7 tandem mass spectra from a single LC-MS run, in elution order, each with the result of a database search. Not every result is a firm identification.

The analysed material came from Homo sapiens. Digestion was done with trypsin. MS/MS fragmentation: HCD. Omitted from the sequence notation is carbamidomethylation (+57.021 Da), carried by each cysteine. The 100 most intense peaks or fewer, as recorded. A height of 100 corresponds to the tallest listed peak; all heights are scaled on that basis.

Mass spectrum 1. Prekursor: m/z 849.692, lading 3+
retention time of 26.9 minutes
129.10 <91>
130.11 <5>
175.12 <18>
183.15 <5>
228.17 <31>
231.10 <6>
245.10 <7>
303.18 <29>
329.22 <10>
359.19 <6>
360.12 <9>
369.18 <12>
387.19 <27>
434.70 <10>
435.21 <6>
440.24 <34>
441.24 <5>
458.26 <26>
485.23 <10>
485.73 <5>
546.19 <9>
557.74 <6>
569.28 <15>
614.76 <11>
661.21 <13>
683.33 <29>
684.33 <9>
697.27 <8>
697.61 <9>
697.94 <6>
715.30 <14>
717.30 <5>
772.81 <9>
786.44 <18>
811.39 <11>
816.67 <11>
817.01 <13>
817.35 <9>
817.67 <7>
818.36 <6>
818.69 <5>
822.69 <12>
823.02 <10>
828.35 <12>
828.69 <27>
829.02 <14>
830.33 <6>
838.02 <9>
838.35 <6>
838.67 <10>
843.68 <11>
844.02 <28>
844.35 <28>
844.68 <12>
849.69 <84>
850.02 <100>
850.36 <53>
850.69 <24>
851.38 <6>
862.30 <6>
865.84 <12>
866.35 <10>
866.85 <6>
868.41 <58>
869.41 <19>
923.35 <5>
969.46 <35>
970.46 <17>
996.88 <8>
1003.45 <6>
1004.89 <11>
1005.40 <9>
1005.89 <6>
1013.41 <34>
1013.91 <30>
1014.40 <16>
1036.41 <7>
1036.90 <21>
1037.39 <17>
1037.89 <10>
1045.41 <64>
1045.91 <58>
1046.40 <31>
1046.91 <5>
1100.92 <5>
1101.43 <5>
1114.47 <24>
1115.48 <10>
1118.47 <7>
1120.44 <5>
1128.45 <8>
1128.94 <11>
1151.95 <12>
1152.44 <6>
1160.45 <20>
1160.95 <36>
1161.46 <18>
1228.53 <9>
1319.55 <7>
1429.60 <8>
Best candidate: VKTEPMDADDSN[Deamidated]NCTGQNEHQR (prob. 0.80); VKTEPMDADDSNN[Deamidated]CTGQNEHQR (prob. 0.20)
The doubt is over which residue is modified.
Observed mass: 2546.054 Da
Identified fragments for the first candidate: 175.12: y1, 303.18: y2, 440.24: y3, 569.28: y4, 683.33: y5, 811.39: y6, 868.41: y7, 434.70: y7(2+), 969.46: y8, 485.23: y8(2+), 996.88: y17(2+), 1045.41: y18(2+), 1160.45: y20(2+), 816.67: y21(3+), 228.17: b2, 329.22: b3, 458.26: b4, 1036.41: y18-H2O(2+), 1036.90: y18-NH3(2+), 1100.92: y19-H2O(2+), 1151.95: y20-NH3(2+), 441.24: b4-NH3, 843.68: parent-H2O(3+), 844.02: parent-NH3(3+), 849.69: parent(3+), 231.10: int. TE, 359.19: int. KTE, 435.21: y7(2+) iso1, 485.73: y8(2+) iso1, 684.33: y5 iso1, 817.01: y21(3+) iso1, 844.35: parent-NH3(3+) iso1, 844.68: parent-NH3(3+) iso2, 850.02: parent(3+) iso1, 850.36: parent(3+) iso2, 869.41: y7 iso1, 970.46: y8 iso1, 1045.91: y18(2+) iso1, 1046.40: y18(2+) iso2, 1046.91: y18(2+) iso3, 1101.43: y19-H2O(2+) iso1, 1160.95: y20(2+) iso1, 1161.46: y20(2+) iso2

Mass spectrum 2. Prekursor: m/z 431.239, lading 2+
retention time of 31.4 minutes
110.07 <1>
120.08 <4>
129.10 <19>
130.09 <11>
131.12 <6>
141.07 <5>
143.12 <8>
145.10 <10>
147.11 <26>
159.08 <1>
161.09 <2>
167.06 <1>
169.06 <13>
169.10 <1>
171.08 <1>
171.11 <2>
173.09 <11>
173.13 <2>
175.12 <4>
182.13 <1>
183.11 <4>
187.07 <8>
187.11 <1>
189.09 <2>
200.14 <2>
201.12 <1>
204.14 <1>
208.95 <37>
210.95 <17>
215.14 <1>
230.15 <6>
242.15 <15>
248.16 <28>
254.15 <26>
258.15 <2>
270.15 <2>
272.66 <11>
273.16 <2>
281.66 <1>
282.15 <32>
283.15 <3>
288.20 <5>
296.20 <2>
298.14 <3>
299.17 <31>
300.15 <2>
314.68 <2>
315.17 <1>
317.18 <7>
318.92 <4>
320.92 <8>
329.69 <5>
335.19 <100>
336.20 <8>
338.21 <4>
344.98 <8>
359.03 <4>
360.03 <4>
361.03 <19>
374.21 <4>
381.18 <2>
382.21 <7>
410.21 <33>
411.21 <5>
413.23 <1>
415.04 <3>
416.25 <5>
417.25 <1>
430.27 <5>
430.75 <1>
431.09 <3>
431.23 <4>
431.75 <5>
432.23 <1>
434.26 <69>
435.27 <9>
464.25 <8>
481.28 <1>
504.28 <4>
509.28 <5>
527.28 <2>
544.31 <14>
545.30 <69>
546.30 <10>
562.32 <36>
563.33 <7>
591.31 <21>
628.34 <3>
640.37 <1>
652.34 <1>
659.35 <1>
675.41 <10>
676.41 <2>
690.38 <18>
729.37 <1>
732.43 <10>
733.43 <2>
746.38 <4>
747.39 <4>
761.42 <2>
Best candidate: EGLQVSTK (prob. 0.70); Q[Deamidated]GLQVSTK (prob. 0.20)
The evidence is split between these peptides.
Observed mass: 860.463 Da
Identified fragments for the first candidate: 147.11: y1, 248.16: y2, 335.19: y3, 434.26: y4, 562.32: y5, 281.66: y5(2+), 675.41: y6, 338.21: y6(2+), 732.43: y7, 187.07: b2, 300.15: b3, 527.28: b5, 129.10: y1-H2O, 130.09: y1-NH3, 230.15: y2-H2O, 317.18: y3-H2O, 416.25: y4-H2O, 544.31: y5-H2O, 545.30: y5-NH3, 272.66: y5-H2O(2+), 329.69: y6-NH3(2+), 169.06: b2-H2O, 282.15: b3-H2O, 410.21: b4-H2O, 509.28: b5-H2O, 159.08: a2, 143.12: int. GL-CO, 161.09: int. ST-CO, 169.10: int. VS-H2O, 171.08: int. ST-H2O, 171.11: int. GL, 187.11: int. VS, 189.09: int. ST, 242.15: int. LQ, 299.17: int. GLQ, 315.17: int. QVS, 273.16: y5-H2O(2+) iso1, 283.15: b3-H2O iso1, 336.20: y3 iso1, 411.21: b4-H2O iso1, 417.25: y4-H2O iso1, 435.27: y4 iso1, 546.30: y5-NH3 iso1, 563.33: y5 iso1, 676.41: y6 iso1, 733.43: y7 iso1

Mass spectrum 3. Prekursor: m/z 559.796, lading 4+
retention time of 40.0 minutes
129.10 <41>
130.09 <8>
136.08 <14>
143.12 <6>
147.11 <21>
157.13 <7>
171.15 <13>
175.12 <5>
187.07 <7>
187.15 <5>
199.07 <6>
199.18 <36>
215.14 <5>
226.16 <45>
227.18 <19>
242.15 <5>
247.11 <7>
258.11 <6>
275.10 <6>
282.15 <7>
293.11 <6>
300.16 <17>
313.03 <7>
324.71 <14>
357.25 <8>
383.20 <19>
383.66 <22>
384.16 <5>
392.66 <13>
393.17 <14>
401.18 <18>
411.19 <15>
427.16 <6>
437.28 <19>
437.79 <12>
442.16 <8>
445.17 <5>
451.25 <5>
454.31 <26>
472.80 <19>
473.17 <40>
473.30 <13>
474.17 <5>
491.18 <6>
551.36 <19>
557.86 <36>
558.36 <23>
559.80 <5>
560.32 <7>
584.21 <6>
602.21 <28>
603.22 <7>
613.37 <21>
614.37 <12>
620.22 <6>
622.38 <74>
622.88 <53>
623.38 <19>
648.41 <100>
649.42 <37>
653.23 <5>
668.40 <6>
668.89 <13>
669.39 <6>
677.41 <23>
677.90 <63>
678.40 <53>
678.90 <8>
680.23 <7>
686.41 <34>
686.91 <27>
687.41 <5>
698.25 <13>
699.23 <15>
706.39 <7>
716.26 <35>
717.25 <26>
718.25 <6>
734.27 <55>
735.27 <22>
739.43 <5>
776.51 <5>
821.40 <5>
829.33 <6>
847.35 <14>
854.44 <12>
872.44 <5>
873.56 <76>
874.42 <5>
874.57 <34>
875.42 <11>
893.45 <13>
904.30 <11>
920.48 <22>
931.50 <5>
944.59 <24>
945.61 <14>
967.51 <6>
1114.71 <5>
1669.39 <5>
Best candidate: EYTDENIQEGLAPKPPPPIK (prob. 0.99)
Monoisotopic mass: 2235.1423 Da
Observed mass: 2235.155 Da
Identified fragments: 147.11: y1, 357.25: y3, 454.31: y4, 551.36: y5, 648.41: y6, 324.71: y6(2+), 776.51: y7, 873.56: y8, 437.28: y8(2+), 472.80: y9(2+), 1114.71: y11, 557.86: y11(2+), 622.38: y12(2+), 686.41: y13(2+), 293.11: b2, 129.10: y1-H2O, 130.09: y1-NH3, 613.37: y12-H2O(2+), 677.41: y13-H2O(2+), 677.90: y13-NH3(2+), 275.10: b2-H2O, 491.18: b4-H2O, 620.22: b5-H2O, 734.27: b6-H2O, 847.35: b7-H2O, 559.80: parent(4+), 187.07: int. EG, 226.16: int. PK, 242.15: int. IQ, 258.11: int. QE, 282.15: int. EGL-H2O, 300.16: int. EGL, 614.37: int. PKPPPP, 136.08: imm Y, 437.79: y8(2+) iso1, 473.30: y9(2+) iso1, 558.36: y11(2+) iso1, 622.88: y12(2+) iso1, 623.38: y12(2+) iso2, 649.42: y6 iso1, 678.40: y13-NH3(2+) iso1, 678.90: y13-NH3(2+) iso2, 686.91: y13(2+) iso1, 687.41: y13(2+) iso2, 735.27: b6-H2O iso1

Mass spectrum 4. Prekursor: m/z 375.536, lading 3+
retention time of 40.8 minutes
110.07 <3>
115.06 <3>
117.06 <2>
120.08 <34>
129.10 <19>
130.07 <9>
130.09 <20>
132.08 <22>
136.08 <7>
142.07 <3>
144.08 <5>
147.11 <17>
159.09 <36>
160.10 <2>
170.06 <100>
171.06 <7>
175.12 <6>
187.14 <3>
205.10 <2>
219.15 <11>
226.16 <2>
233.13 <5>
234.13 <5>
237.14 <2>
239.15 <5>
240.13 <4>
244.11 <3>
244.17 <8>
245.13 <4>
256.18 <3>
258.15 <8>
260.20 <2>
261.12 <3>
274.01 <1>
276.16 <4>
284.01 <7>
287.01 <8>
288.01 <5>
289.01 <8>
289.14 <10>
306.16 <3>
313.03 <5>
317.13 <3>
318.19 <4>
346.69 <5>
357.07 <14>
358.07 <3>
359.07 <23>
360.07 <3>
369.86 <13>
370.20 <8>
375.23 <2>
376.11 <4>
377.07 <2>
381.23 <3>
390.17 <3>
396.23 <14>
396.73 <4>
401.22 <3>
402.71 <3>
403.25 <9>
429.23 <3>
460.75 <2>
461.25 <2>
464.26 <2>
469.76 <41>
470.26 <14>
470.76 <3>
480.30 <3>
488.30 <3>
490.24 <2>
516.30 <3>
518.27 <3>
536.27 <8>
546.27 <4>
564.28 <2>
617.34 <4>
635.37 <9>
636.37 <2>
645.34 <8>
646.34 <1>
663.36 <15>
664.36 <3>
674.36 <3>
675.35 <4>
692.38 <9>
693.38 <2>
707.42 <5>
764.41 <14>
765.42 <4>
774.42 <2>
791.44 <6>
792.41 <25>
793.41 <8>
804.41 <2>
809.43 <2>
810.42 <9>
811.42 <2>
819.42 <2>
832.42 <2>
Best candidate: WFVRPYEK (prob. 0.99)
Monoisotopic mass: 1123.5815 Da
Observed mass: 1123.586 Da
Identified fragments: 147.11: y1, 276.16: y2, 536.27: y4, 692.38: y5, 346.69: y5(2+), 791.44: y6, 396.23: y6(2+), 469.76: y7(2+), 129.10: y1-H2O, 130.09: y1-NH3, 258.15: y2-H2O, 674.36: y5-H2O, 675.35: y5-NH3, 774.42: y6-NH3, 460.75: y7-H2O(2+), 461.25: y7-NH3(2+), 832.42: b6-NH3, 306.16: a2, 369.86: parent-NH3(3+), 390.17: int. PYE, 403.25: int. FVR, 516.30: int. VRPY, 546.27: int. RPYE, 120.08: imm F, 136.08: imm Y, 159.09: imm W, 160.10: imm W iso1, 370.20: parent-NH3(3+) iso1, 396.73: y6(2+) iso1, 470.26: y7(2+) iso1, 470.76: y7(2+) iso2, 693.38: y5 iso1

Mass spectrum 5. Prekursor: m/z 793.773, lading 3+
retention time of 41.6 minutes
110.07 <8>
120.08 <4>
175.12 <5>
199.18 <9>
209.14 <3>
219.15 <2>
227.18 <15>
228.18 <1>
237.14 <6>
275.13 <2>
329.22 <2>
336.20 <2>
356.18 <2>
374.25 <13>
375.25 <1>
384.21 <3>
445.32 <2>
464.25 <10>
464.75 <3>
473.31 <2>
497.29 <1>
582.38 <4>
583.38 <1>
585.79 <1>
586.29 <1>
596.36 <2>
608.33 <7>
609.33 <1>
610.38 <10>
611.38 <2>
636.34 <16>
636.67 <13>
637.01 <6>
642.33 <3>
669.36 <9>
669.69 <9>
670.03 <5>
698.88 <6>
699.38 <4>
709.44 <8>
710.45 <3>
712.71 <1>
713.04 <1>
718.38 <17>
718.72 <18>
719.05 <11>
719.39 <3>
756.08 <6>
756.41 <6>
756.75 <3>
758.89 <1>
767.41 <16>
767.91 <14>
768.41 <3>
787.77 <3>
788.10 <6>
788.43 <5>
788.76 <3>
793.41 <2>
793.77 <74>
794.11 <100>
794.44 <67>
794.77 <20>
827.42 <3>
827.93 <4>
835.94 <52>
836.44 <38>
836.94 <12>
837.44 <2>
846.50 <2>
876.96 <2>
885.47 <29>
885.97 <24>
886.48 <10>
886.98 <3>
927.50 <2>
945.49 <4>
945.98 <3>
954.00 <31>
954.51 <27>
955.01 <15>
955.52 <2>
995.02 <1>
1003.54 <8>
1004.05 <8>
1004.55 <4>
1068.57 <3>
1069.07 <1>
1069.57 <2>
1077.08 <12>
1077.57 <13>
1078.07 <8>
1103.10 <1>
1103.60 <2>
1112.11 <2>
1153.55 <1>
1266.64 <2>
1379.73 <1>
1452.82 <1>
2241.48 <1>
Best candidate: LLFVHVHHLINEYRPHQAR (prob. 0.99)
Monoisotopic mass: 2378.2872 Da
Observed mass: 2378.297 Da
Identified fragments: 175.12: y1, 608.33: y5, 927.50: y7, 464.25: y7(2+), 585.79: y9(2+), 642.33: y10(2+), 698.88: y11(2+), 767.41: y12(2+), 835.94: y13(2+), 885.47: y14(2+), 954.00: y15(2+), 669.36: y16(3+), 1077.08: y17(2+), 718.38: y17(3+), 756.08: y18(3+), 227.18: b2, 374.25: b3, 473.31: b4, 610.38: b5, 709.44: b6, 846.50: b7, 1452.82: b12, 1003.54: b16(2+), 1103.10: b18(2+), 1153.55: y9-NH3, 1266.64: y10-NH3, 1379.73: y11-NH3, 758.89: y12-NH3(2+), 827.42: y13-NH3(2+), 876.96: y14-NH3(2+), 945.49: y15-NH3(2+), 1068.57: y17-NH3(2+), 596.36: b10-H2O(2+), 199.18: a2, 445.32: a4, 582.38: a5, 787.77: parent-H2O(3+), 788.10: parent-NH3(3+), 793.77: parent(3+), 209.14: int. VH-CO, 237.14: int. VH, 275.13: int. HH, 336.20: int. VHV, 384.21: int. FVH, 497.29: int. LFVH, 110.07: imm H, 120.08: imm F, 228.18: b2 iso1, 375.25: b3 iso1, 464.75: y7(2+) iso1, 583.38: a5 iso1, 586.29: y9(2+) iso1, 609.33: y5 iso1, 611.38: b5 iso1, 669.69: y16(3+) iso1, 670.03: y16(3+) iso2, 699.38: y11(2+) iso1, 710.45: b6 iso1, 718.72: y17(3+) iso1, 719.05: y17(3+) iso2, 719.39: y17(3+) iso3, 756.41: y18(3+) iso1, 756.75: y18(3+) iso2, 767.91: y12(2+) iso1, 768.41: y12(2+) iso2, 788.43: parent-NH3(3+) iso1, 788.76: parent-NH3(3+) iso2, 794.11: parent(3+) iso1, 794.44: parent(3+) iso2, 794.77: parent(3+) iso3, 827.93: y13-NH3(2+) iso1, 836.44: y13(2+) iso1, 836.94: y13(2+) iso2, 837.44: y13(2+) iso3, 885.97: y14(2+) iso1, 886.48: y14(2+) iso2, 886.98: y14(2+) iso3, 945.98: y15-NH3(2+) iso1, 954.51: y15(2+) iso1, 955.01: y15(2+) iso2, 1004.05: b16(2+) iso1, 1004.55: b16(2+) iso2, 1069.07: y17-NH3(2+) iso1, 1069.57: y17-NH3(2+) iso2, 1077.57: y17(2+) iso1, 1078.07: y17(2+) iso2, 1103.60: b18(2+) iso1

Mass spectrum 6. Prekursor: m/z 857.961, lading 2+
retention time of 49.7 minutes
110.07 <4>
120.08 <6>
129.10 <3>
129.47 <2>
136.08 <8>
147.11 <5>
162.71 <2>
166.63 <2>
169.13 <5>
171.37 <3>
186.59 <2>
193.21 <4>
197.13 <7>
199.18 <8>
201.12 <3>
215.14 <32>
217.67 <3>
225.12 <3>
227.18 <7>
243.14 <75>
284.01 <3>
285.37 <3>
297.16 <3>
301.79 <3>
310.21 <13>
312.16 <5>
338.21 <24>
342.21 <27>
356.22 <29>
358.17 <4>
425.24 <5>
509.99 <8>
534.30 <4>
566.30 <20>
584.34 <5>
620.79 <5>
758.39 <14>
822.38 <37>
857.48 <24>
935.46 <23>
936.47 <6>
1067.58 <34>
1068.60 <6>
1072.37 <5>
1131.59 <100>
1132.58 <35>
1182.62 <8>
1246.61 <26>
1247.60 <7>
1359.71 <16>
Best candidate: ELILDPVLSNM[Oxidation]QAQK (prob. 0.99)
Monoisotopic mass: 1713.8971 Da
Observed mass: 1713.907 Da
Identified fragments: 147.11: y1, 822.38: y7, 935.46: y8, 1131.59: y10, 566.30: y10(2+), 1246.61: y11, 1359.71: y12, 243.14: b2, 356.22: b3, 584.34: b5, 129.10: y1-H2O, 758.39: y7-CH4SO, 534.30: y10-CH4SO(2+), 1182.62: y11-CH4SO, 225.12: b2-H2O, 338.21: b3-H2O, 215.14: a2, 169.13: int. PV-CO, 197.13: int. PV, 199.18: int. LI-CO, 201.12: int. LS, 227.18: int. LI, 310.21: int. PVL, 312.16: int. DPV, 342.21: int. ILD, 425.24: int. LDPV, 936.47: y8 iso1, 1132.58: y10 iso1

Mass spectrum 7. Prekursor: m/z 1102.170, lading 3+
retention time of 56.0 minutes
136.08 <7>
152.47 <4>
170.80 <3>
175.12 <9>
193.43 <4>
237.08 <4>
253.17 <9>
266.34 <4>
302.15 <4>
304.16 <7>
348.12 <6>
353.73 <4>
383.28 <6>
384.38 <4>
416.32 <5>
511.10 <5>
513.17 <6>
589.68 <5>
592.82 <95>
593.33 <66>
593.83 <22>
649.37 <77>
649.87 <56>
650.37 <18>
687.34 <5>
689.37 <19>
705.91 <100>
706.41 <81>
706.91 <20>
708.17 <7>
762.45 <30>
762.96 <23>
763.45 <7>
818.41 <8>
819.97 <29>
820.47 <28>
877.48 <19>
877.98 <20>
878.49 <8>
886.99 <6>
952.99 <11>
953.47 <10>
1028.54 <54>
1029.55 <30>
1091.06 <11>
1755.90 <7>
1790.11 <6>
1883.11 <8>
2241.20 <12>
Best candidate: [Acetyl]-DSYMMFGNQFQCDDLIIRPLESQGIER (prob. 0.90)
Monoisotopic mass: 3303.4999 Da
Observed mass: 3303.488 Da
Identified fragments: 175.12: y1, 304.16: y2, 689.37: y6, 818.41: y7, 1028.54: y9, 592.82: y10(2+), 649.37: y11(2+), 705.91: y12(2+), 762.45: y13(2+), 819.97: y14(2+), 877.48: y15(2+), 383.28: int. IIR, 136.08: imm Y, 593.33: y10(2+) iso1, 593.83: y10(2+) iso2, 649.87: y11(2+) iso1, 650.37: y11(2+) iso2, 706.41: y12(2+) iso1, 706.91: y12(2+) iso2, 762.96: y13(2+) iso1, 820.47: y14(2+) iso1, 877.98: y15(2+) iso1, 878.49: y15(2+) iso2